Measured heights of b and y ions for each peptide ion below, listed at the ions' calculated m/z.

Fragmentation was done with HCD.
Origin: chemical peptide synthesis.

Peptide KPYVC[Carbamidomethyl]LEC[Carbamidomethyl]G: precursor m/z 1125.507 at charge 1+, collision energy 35
226.155 43 b2
236.070 18 y2
365.113 12 y3
389.218 60 b3
478.197 6 y4
488.287 100 b4
638.227 11 y5
648.317 42 b5
737.296 7 y6
761.401 46 b6
890.444 43 b7
900.359 2 y7
997.412 20 y8
1050.475 12 b8

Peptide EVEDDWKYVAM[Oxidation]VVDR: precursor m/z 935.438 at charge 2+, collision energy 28
175.119 35 y1
229.118 13 b2
290.146 12 y2
358.161 5 b3
389.214 9 y3
473.188 5 b4
488.283 10 y4
548.795 8 y9(2+)
588.215 29 b5
635.318 15 y5
641.834 25 y10(2+)
699.348 22 y11(2+)
706.355 40 y6
756.861 25 y12(2+)
774.294 19 b6
805.424 44 y7
821.383 32 y13(2+)
870.917 12 y14(2+)
902.389 6 b7
968.487 100 y8
1065.452 20 b8
1096.582 44 y9
1164.521 17 b9
1282.661 26 y10
1397.688 7 y11
1580.730 5 b13
1641.758 6 y13
1695.757 7 b14

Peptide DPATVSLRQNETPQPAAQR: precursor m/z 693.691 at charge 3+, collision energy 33
175.119 14 y1
213.087 36 b2
271.656 8 y5(2+)
284.124 35 b3
303.178 2 y2
374.215 2 y3
384.212 19 y7(2+)
385.172 26 b4
434.735 1 y8(2+)
445.252 4 y4
484.240 5 b5
542.305 85 y5
571.272 2 b6
606.304 4 b11(2+)
670.363 8 y6
698.358 11 y12(2+)
754.900 13 y13(2+)
767.416 98 y7
798.416 85 y14(2+)
840.457 2 b8
847.950 84 y15(2+)
868.464 18 y8
898.474 100 y16(2+)
933.993 53 y17(2+)
968.516 2 b9
982.519 2 y18(2+)
997.506 2 y9
1082.559 2 b10
1111.549 2 y10
1211.601 7 b11
1239.608 2 y11
1312.649 9 b12

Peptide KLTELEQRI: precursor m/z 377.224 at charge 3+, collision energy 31
132.102 35 y1
242.186 22 b2
288.203 14 y2
343.234 11 b3
416.262 100 y3
472.277 33 b4
545.304 72 y4

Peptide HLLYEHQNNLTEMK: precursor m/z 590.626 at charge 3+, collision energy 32
147.113 42 y1
251.150 100 b2
278.153 68 y2
364.234 14 b3
397.203 21 b6(2+)
407.196 11 y3
425.210 5 y7(2+)
461.233 20 b7(2+)
489.240 4 y8(2+)
508.244 23 y4
518.254 15 b8(2+)
527.298 8 b4
557.769 28 y9(2+)
575.275 65 b9(2+)
621.328 10 y5
622.290 5 y10(2+)
631.817 32 b10(2+)
656.340 42 b5
682.341 14 b11(2+)
703.822 17 y11(2+)
735.371 16 y6
746.863 20 b12(2+)
760.364 58 y12(2+)
793.399 18 b6
816.906 36 y13(2+)
849.413 33 y7
921.458 4 b7
977.472 22 y8
1114.531 10 y9
1243.574 7 y10

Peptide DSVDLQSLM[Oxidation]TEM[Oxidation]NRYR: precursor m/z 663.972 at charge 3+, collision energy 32
175.119 54 y1
203.066 80 b2
302.135 30 b3
338.182 9 y2
378.185 5 y5(2+)
417.162 52 b4
442.706 5 y6(2+)
493.230 5 y7(2+)
530.246 12 b5
566.747 11 y8(2+)
623.289 17 y9(2+)
730.835 80 y11(2+)
755.362 93 y5
787.377 52 y12(2+)
844.890 100 y13(2+)
894.424 28 y14(2+)

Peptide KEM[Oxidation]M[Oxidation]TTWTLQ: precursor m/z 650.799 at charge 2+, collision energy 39
147.076 100 y1
258.145 2 b2
260.160 26 y2
327.135 1 b5(2+)
361.208 1 y3
405.180 3 b3
547.287 1 y4
552.216 1 b4
653.263 2 b5
754.311 5 b6
896.418 1 y7
940.390 1 b7
1041.438 1 b8

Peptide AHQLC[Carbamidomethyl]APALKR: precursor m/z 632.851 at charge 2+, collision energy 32
175.119 16 y1
209.103 100 b2
303.214 2 y2
337.162 45 b3
450.246 8 b4
487.335 1 y4
528.803 5 y9(2+)
584.388 18 y5
597.332 21 y10(2+)
610.277 3 b5
655.425 14 y6
681.314 4 b6
815.456 37 y7
849.404 1 b8
928.540 45 y8
1056.598 55 y9
1090.583 1 b10

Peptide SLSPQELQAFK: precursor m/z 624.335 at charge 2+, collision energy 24
147.113 6 y1
201.123 31 b2
288.155 22 b3
294.181 4 y2
365.218 5 y3
432.235 3 y7(2+)
480.761 100 y8(2+)
493.277 4 y4
524.277 57 y9(2+)
642.309 2 b6
735.404 7 y6
863.462 5 y7
883.452 2 b8
960.515 39 y8
1047.547 27 y9
1101.557 2 b10